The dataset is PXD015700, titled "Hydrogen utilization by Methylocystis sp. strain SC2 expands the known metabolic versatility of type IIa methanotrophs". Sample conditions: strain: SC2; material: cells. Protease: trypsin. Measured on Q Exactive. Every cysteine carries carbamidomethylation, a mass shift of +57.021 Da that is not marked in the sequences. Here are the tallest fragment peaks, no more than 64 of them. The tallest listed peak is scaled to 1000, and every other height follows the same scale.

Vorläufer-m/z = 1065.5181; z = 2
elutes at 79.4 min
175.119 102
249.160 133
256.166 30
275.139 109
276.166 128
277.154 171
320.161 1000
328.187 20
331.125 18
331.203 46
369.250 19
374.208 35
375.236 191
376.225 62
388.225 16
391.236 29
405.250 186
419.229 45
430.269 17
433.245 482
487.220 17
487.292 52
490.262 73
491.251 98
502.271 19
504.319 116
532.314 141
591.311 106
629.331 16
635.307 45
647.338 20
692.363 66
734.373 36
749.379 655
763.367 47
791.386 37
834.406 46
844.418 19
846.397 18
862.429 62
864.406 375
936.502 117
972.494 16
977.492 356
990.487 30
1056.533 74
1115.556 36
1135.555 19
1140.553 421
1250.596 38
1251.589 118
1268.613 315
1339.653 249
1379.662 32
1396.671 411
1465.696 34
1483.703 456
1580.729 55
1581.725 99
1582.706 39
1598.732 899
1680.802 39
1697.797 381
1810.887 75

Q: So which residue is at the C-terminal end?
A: It is arginine (R).

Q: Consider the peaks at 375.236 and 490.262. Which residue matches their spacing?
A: For a gap of 115.026, the match is aspartate (D), with residue mass 115.027.

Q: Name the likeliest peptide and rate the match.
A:
1. GVYLVDSGAQYLDGTTDVTR | very strong, 99%

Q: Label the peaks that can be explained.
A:
| m/z | ion |
|---|---|
| 175.119 | y1 |
| 276.166 | y2 |
| 375.236 | y3 |
| 490.262 | y4 |
| 591.311 | y5 |
| 692.363 | y6 |
| 749.379 | y7 |
| 864.406 | y8 |
| 977.492 | y9 |
| 1140.553 | y10 |
| 1268.613 | y11 |
| 1339.653 | y12 |
| 1396.671 | y13 |
| 1483.703 | y14 |
| 1598.732 | y15 |
| 1697.797 | y16 |
| 1810.887 | y17 |
| 320.161 | b3 |
| 433.245 | b4 |
| 532.314 | b5 |
| 647.338 | b6 |
| 734.373 | b7 |
| 862.429 | b9 |
| 990.487 | b10 |
| 846.397 | y8-H2O |
| 1250.596 | y11-H2O |
| 1251.589 | y11-NH3 |
| 1465.696 | y14-H2O |
| 1580.729 | y15-H2O |
| 629.331 | b6-H2O |
| 844.418 | b9-H2O |
| 405.250 | a4 |
| 504.319 | a5 |
| 249.160 | int YL-CO |
| 277.154 | int YL |
| 328.187 | int LVD |
| 331.125 | int DSGA |
| 376.225 | int VYL |
| 491.251 | int YLVD |
| 1581.725 | y15-H2O isotope |

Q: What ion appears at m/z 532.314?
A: m/z 532.314 is labelled b5, which refers to the first 5 residues (GVYLV), charge 1+.